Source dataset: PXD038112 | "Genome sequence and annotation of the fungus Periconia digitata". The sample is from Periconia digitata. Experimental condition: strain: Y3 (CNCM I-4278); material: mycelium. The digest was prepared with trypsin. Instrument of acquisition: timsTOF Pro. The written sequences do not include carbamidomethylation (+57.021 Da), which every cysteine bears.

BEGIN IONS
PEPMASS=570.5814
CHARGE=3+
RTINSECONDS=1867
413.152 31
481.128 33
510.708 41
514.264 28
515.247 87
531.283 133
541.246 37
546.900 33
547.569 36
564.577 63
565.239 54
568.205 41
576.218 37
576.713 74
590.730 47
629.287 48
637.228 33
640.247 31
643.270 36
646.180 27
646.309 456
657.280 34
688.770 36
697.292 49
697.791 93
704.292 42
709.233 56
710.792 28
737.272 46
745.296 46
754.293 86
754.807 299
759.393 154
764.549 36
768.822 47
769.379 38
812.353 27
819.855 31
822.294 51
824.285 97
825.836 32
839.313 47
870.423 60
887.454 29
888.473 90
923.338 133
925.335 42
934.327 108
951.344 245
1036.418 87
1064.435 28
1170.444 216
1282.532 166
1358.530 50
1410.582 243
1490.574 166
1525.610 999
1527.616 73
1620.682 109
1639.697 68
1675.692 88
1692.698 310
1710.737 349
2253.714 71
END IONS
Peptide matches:
1. ALDQLDNQLDNLER + an iron(III) ion in place of three protons (+52.911 Da) (site open), probability 0.90
Protein's organism: Periconia digitata
Assigned peaks: 531.283: y4; 646.309: y5; 759.393: y6; 887.454: y7; 1282.532: y10; 1410.582: y11; 1525.610: y12; 819.855: y13++; 546.900: y13+++; 709.233: b6; 951.344: b8; 1064.435: b9; 514.264: y4-NH3; 629.287: y5-NH3; 870.423: y7-NH3; 576.218: y9-H2O++; 576.713: y9-NH3++; 697.292: y11-NH3++; 754.293: y12-H2O++; 754.807: y12-NH3++; 1620.682: y13-H2O; 934.327: b8-NH3; 923.338: a8; 564.577: p-H2O+++